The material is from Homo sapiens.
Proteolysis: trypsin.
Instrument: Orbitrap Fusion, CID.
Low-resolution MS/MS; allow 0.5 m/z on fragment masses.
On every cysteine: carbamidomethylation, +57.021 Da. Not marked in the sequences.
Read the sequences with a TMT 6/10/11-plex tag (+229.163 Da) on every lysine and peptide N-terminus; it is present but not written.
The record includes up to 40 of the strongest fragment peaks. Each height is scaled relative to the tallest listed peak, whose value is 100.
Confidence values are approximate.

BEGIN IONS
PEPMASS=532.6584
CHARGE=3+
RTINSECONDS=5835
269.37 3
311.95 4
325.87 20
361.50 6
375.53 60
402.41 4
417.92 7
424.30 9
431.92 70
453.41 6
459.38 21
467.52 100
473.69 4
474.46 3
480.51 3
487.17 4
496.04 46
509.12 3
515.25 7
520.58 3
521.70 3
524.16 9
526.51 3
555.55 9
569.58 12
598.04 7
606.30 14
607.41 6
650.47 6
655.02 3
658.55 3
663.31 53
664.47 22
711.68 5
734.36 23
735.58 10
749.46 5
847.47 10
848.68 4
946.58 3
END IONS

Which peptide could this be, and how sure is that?
GHILVLAGFGNLR
How sure: confident, 99%

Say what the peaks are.
ion	m/z
b4²⁺	325.87
b5²⁺	375.53
b2 or y8²⁺	424.30
b6²⁺	431.92
y4	459.38
b7²⁺	467.52
y9²⁺	473.69
b8²⁺	496.04
b9²⁺	569.58
b10²⁺	598.04
y5	606.30
y5 iso1	607.41
b4	650.47
b11²⁺	655.02
y6	663.31
y6 iso1	664.47
y7	734.36
b5	749.46
y8	847.47
y9	946.58

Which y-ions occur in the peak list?
y4, y5, y6, y7, y8 and y9.

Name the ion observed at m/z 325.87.
The signal at m/z 325.87 corresponds to b4²⁺, namely the first 4 residues (GHIL), charge 2+.